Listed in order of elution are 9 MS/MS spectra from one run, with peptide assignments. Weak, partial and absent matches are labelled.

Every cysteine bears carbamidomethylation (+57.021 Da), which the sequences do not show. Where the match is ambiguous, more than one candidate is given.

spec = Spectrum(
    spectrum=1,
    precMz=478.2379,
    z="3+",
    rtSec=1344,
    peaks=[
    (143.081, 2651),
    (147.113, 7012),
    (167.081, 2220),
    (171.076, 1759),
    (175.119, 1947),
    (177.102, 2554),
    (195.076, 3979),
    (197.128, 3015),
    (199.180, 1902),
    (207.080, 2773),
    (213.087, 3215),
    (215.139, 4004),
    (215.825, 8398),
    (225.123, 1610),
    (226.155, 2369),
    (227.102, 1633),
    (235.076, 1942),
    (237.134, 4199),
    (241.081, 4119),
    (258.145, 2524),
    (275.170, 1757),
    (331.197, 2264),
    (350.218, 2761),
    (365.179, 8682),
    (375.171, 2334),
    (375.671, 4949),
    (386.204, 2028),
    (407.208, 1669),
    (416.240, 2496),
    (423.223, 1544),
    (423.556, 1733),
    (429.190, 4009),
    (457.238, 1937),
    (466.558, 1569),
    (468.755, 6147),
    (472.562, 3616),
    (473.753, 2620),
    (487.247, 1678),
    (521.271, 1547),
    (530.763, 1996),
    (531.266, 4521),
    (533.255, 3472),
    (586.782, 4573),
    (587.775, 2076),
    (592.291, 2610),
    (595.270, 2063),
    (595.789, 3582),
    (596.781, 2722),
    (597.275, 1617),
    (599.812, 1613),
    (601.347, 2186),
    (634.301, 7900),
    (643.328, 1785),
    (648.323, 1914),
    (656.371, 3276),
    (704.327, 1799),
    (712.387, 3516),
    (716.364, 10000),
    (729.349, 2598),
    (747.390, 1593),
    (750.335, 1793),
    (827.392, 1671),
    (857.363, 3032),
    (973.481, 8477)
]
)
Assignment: M(+15.99)SPKPELTEEQK [very strong, 99%]
Ion assignments:
  147.113 y1+
  171.076 b2-CH4SO+
  207.080 a2+
  235.076 b2+
  258.145 y2-NH3+
  275.170 y2+
  386.204 y3-H2O+
  472.562 p-NH3+++
  487.247 y8++
  533.255 y4+
  599.812 y10++
  634.301 y5+
  643.328 y11++
  747.390 y6+
  973.481 y8+

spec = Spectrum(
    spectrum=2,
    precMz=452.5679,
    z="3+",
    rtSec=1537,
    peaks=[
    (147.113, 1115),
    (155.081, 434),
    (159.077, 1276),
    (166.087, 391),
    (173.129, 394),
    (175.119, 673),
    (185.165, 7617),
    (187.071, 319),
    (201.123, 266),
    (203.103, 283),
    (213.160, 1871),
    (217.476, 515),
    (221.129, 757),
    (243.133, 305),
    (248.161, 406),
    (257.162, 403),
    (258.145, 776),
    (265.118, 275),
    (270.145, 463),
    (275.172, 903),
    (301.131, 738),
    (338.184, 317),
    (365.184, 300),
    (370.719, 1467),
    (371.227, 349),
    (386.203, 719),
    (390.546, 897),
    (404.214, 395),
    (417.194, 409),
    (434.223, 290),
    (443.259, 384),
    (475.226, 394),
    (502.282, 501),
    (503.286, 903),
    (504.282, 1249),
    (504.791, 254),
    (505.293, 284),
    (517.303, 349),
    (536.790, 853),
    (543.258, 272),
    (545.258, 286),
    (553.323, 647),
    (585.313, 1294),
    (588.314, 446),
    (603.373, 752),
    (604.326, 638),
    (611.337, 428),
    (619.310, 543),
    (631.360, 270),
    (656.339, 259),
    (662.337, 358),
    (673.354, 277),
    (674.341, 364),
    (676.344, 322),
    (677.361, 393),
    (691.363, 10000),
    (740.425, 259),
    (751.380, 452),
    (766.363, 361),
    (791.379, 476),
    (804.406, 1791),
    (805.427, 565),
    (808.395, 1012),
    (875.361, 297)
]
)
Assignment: DAPPM(+15.99)EKPEVVK [strong, 90%]
Ion assignments:
  147.113 y1+
  159.077 a2+
  173.129 y3++
  187.071 b2+
  390.546 y10+++
  504.791 y9-CH4SO++
  505.293 y9-CH4SO++ iso1
  536.790 y9++
  585.313 y10++

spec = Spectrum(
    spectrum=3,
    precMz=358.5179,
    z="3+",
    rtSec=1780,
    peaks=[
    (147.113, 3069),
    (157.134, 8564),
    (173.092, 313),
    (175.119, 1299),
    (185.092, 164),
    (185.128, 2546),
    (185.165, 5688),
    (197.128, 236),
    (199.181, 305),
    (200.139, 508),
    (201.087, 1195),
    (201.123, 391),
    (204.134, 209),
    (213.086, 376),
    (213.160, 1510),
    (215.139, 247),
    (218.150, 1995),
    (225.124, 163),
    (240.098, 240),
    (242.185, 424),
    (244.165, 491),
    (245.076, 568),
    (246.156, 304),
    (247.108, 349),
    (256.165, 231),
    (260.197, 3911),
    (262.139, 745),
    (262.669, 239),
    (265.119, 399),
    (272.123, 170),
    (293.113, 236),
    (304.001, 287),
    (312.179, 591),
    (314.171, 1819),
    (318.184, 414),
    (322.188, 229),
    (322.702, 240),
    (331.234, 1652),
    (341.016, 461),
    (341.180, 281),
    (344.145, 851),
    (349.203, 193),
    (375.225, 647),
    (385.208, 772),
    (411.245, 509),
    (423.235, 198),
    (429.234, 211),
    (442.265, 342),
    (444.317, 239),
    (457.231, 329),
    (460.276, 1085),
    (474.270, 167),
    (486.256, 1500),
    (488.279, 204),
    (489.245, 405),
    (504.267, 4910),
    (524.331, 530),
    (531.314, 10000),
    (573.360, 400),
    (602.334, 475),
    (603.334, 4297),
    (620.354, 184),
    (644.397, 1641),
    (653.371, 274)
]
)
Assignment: EQYELVHR [strong, 90%]
Ion assignments:
  175.119 y1+
  240.098 b2-H2O+
  262.669 y4++
  312.179 y2+
  318.184 y5-H2O++
  411.245 y3+
  524.331 y4+
  653.371 y5+

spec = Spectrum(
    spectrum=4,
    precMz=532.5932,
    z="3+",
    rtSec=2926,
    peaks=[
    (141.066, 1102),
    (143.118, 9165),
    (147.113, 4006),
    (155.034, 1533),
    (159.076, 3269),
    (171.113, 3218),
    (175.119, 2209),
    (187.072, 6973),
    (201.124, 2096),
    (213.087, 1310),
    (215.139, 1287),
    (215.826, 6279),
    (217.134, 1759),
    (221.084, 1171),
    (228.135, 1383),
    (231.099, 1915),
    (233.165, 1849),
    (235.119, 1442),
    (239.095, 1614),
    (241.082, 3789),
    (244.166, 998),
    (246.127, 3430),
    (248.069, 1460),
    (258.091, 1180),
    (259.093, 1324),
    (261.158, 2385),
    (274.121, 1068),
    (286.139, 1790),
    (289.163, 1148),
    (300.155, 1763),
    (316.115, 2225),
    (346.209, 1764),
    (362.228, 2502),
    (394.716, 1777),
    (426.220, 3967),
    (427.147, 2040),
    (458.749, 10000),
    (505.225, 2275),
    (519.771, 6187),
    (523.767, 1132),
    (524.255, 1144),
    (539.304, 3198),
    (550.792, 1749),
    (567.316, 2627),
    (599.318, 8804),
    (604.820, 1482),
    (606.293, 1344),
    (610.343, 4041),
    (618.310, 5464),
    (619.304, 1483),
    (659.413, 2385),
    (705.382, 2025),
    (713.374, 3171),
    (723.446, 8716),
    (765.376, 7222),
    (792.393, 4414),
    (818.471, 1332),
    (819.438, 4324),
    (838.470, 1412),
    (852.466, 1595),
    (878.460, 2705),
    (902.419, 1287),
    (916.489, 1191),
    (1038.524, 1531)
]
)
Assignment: EEEGIGEELAIHNR [very strong, 99%]
Ion assignments:
  175.119 y1+
  228.135 internal-GIG
  231.099 a2+
  241.082 b2-H2O+
  259.093 b2+
  289.163 y2+
  316.115 internal-EEG
  426.220 y3+
  427.147 b4-H2O+
  519.771 y9++
  539.304 y4+
  604.820 y11++
  610.343 y5+
  852.466 y7+
  1038.524 y9+
Probable second peptide in the scan: GEIFLDENK, 2+, precursor 532.77. Ions: y1+ 147.113, b2+ 187.072, y2+ 261.158, b3+ 300.155, y4+ 505.225, y5+ 618.310, y6+ 765.376, y7+ 878.460

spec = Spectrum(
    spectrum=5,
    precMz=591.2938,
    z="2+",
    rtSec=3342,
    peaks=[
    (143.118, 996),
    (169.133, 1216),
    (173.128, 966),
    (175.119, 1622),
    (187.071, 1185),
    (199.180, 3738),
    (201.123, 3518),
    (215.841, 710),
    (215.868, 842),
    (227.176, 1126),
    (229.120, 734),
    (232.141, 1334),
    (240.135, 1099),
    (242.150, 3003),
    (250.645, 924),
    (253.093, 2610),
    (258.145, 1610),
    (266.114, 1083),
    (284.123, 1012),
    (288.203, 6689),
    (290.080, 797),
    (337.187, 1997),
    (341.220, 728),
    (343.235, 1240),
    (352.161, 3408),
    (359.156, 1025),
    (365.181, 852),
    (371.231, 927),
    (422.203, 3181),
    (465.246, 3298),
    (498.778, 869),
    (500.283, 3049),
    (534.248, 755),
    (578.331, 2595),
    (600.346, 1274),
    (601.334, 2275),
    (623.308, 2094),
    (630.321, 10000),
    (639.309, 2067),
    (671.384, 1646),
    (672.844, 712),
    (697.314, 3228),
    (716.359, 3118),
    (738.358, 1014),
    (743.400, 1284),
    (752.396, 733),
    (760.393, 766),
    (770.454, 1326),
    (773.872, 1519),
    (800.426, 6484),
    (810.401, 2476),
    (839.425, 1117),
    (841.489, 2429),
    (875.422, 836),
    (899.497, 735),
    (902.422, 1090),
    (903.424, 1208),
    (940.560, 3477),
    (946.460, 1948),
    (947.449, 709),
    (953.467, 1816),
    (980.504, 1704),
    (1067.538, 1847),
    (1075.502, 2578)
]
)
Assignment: DINSLYDVSR [strong, 90%]
Ion assignments:
  175.119 y1+
  201.123 a2+
  229.120 b2+
  639.309 y5+
  752.396 y6+
  839.425 y7+
  902.422 b8-H2O+
  903.424 b8-H2O+ iso1
  953.467 y8+
Probable second peptide in the scan: DHVLLCEGEDTPDLR, 3+, precursor 590.28. Ions: b2+ 253.093, y2+ 288.203, b3+ 352.161, b4+ 465.246, y4+ 500.283, b5+ 578.331, y5+ 601.334, y6+ 716.359, b6+ 738.358

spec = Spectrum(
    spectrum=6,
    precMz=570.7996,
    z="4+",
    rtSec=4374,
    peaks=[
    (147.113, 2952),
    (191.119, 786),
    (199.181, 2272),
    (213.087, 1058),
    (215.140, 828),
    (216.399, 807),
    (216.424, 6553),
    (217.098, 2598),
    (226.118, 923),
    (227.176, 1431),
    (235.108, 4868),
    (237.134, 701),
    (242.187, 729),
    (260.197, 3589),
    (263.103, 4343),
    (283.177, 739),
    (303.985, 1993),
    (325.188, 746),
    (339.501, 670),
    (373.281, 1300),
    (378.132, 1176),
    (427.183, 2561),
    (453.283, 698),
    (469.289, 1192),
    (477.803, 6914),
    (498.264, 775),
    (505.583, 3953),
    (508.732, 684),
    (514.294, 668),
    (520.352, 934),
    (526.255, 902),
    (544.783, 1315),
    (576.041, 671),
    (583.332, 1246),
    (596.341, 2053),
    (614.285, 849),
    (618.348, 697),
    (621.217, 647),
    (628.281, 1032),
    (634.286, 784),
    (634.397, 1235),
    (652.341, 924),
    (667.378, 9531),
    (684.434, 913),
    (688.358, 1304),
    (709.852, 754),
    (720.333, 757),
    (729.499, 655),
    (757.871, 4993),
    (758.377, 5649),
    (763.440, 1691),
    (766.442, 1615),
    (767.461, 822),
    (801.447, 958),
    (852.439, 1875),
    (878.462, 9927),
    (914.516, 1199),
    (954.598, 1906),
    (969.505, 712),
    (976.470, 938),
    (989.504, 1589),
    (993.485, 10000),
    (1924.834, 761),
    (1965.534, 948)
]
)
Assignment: GPKVDVAVPDVDVHGPDWHLK [very strong, 99%]
Ion assignments:
  147.113 y1+
  242.187 y2-H2O+
  260.197 y2+
  283.177 b3+
  325.188 b7-H2O++
  427.183 internal-PDVD
  505.583 y13+++
  544.783 y9++
  583.332 y4+
  596.341 b6+
  667.378 b7+
  757.871 y13++
  758.377 y13++ iso1
  766.442 b8+
  852.439 y7+
  989.504 y8+
Probable second peptide in the scan: FDDENFILK, 2+, precursor 570.78. Ions: b2+ 263.103, y3+ 373.281, b3+ 378.132, y4+ 520.352, b5+ 621.217, y5+ 634.397, y6+ 763.440, y7+ 878.462, y8+ 993.485

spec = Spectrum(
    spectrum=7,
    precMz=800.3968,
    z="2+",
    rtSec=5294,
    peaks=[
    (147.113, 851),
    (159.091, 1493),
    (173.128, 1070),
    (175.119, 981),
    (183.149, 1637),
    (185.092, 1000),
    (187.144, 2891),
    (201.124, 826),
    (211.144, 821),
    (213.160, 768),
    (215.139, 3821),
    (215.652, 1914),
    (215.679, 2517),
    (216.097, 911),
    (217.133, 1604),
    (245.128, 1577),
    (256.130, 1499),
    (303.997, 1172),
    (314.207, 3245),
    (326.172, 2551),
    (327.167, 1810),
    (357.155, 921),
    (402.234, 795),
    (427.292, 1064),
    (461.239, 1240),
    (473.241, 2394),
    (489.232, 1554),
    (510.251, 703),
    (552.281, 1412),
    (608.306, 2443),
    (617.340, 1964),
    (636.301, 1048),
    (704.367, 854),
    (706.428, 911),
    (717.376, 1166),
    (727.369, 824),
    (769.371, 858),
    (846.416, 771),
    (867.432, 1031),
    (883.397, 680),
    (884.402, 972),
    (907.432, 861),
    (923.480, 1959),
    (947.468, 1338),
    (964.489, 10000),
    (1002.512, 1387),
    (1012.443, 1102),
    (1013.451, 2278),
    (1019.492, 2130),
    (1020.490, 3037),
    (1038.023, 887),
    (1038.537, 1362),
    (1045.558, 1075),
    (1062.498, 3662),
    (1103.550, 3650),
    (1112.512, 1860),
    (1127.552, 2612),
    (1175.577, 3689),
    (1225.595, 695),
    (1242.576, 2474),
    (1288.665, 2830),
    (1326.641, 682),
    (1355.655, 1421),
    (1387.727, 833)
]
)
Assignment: FPIDYPYSPPTFR [very strong, 99%]
Ion assignments:
  175.119 y1+
  217.133 a2+
  245.128 b2+
  326.172 internal-PID
  473.241 b4+
  489.232 internal-PIDY
  608.306 a5+
  617.340 y5+
  636.301 b5+
  704.367 y6+
  867.432 y7+
  947.468 y8-NH3+
  964.489 y8+
  1062.498 b9-H2O+
  1127.552 y9+
  1242.576 y10+
  1355.655 y11+

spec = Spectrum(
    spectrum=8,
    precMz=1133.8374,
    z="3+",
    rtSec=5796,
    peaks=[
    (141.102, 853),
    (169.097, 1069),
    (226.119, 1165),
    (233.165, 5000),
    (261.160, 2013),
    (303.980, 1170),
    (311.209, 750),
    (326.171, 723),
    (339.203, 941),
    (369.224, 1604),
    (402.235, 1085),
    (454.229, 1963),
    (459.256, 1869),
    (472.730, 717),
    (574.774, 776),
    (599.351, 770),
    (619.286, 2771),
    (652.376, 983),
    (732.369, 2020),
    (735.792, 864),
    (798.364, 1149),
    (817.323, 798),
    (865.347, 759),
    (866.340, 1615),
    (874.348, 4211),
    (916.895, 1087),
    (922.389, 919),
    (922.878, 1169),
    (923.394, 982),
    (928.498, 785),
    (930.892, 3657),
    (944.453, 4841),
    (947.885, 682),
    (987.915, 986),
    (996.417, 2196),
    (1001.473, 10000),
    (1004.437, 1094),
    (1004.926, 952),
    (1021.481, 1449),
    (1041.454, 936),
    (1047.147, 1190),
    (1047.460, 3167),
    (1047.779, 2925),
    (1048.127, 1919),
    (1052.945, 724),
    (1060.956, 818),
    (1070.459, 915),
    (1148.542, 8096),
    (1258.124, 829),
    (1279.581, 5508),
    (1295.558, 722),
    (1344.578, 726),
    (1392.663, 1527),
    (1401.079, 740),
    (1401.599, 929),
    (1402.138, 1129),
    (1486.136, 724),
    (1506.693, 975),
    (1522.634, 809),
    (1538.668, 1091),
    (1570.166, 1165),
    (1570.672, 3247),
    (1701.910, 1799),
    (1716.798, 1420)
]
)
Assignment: LFPAGLDQTDM(+15.99)HGDSEYNIMFGPDICGPGTK [strong, 90%]
Ion assignments:
  141.102 internal-PA-CO
  169.097 internal-PA
  226.119 internal-PAG
  233.165 a2+
  261.160 b2+
  326.171 internal-PDI
  339.203 internal-PAGL
  402.235 y4+
  454.229 internal-PAGLD
  459.256 y5+
  472.730 y9++
  574.774 y11++
  599.351 b6+
  619.286 y6+
  732.369 y7+
  944.453 y9+
  1001.473 y10+
  1060.956 b19++
  1148.542 y11+
  1279.581 y12+
  1392.663 y13+
  1401.079 y25++
  1486.136 y27++
  1506.693 y14+
  1570.166 y29++
  1570.672 y29++ iso1

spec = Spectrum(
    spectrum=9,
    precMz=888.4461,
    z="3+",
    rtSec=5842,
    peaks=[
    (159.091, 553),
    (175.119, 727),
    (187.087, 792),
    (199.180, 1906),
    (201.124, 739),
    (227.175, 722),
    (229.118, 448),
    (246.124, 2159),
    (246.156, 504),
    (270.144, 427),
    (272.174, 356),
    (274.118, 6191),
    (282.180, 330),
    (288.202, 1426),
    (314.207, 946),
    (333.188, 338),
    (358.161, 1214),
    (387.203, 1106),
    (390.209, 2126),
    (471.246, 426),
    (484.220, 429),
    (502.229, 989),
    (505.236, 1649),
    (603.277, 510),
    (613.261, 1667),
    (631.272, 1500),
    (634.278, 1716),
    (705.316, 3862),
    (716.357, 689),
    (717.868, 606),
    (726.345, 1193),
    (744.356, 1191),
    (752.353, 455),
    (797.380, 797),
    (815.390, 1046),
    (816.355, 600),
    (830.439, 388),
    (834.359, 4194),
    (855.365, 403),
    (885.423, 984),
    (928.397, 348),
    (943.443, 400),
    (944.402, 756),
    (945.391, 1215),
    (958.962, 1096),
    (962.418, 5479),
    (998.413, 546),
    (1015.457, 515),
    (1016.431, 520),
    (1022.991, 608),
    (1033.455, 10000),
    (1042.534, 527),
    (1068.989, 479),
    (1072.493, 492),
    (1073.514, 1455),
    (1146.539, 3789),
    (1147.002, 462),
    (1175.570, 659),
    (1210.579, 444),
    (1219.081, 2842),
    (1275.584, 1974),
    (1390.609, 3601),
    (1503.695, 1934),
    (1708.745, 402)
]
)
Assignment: LLSGFTQFGYDGRDYLALNEDLR [weak, 45%] / LLSGFTQFGYDGRDYIALNEDLR [weak, 45%]
These differ only by I and L, which have the same mass.
Ion assignments (first sequence):
  175.119 y1+
  199.180 a2+
  227.175 b2+
  288.202 y2+
  314.207 b3+
  717.868 y12++
  830.439 y7+
  885.423 y15++
  958.962 y16++
  1022.991 y17++
  1073.514 y18++
  1175.570 y20++
  1219.081 y21++

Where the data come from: The analysed material came from Bos taurus. Holstein bull calves were fed a high or moderate plane of nutrition for the first 12 weeks of life. Testes parenchyma proteomes were compared to see how early life nutrition affects testicular development. Sample details: material: testes parenchyma. The proteins were cleaved with trypsin. MS/MS on Q Exactive, fragmentation by HCD.